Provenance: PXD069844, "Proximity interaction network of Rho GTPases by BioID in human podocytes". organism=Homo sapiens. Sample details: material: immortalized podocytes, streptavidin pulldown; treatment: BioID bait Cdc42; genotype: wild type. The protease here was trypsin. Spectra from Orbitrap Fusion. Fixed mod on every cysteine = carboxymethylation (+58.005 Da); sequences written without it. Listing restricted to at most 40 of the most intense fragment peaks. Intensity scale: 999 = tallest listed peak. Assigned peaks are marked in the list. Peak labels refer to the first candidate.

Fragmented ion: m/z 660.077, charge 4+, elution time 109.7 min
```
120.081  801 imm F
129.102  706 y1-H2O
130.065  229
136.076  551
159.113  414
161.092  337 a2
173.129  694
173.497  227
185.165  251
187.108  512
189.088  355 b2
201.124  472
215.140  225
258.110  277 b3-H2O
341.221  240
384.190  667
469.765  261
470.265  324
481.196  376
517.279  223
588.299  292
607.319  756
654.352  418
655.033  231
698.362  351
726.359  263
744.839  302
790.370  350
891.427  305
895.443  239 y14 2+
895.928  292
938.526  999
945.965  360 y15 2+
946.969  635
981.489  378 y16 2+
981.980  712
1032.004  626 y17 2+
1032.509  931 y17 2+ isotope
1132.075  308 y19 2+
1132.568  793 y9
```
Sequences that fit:
1) TSSVSLTATFRPQEDFCFLSSKK [very likely]
Modified residues: only the fixed ones
Chemical formula: C116H181N29O39S
Calculated mass: 2636.2792 Da
Explained intensity: 35%
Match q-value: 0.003
Protein match: Zinc finger CCCH-type antiviral protein 1 (ZC3HAV1, Q7Z2W4)
Location: 705-727
Order taken from the database: T1-S2, S3-V4, S5-L6, F10-E14, D15-K23